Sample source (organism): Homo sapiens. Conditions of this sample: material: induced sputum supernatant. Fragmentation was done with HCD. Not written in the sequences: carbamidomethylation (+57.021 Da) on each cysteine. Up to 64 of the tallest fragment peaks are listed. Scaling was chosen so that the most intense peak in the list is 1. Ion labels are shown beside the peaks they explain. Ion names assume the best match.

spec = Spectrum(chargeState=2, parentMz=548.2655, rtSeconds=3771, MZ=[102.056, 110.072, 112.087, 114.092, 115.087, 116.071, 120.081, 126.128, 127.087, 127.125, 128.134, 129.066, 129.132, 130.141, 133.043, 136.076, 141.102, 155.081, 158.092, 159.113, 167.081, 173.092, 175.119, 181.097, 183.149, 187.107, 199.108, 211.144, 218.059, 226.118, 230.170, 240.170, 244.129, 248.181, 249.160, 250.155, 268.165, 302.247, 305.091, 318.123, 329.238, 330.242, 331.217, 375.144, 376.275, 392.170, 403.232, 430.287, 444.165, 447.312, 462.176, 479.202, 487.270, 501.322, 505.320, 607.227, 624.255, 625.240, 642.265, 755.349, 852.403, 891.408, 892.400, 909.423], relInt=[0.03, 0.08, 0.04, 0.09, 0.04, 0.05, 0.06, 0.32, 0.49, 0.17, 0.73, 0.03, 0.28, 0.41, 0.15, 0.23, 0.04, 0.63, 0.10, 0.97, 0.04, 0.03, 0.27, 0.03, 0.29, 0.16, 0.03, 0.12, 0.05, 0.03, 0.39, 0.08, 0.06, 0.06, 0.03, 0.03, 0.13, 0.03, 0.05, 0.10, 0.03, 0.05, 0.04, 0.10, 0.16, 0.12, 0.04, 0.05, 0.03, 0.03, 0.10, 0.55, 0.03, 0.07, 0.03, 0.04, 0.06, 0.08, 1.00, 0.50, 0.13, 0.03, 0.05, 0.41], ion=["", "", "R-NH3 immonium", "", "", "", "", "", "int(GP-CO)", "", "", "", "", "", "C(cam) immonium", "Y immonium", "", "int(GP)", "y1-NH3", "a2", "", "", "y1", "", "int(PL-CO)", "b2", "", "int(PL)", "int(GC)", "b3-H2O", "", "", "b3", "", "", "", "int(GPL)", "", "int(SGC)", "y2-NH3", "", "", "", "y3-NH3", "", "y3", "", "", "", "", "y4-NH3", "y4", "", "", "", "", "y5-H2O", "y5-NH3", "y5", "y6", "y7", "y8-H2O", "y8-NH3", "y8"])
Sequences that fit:
1) SVGPLYSGCR, 99%
Modifications: only the fixed ones | Formula: C46H74N14O15S | Cleavages seen: 7 of 9 | Source protein: Mucin-16 (MUC16, Q8WXI7) | Measured neutral mass: 1094.516 Da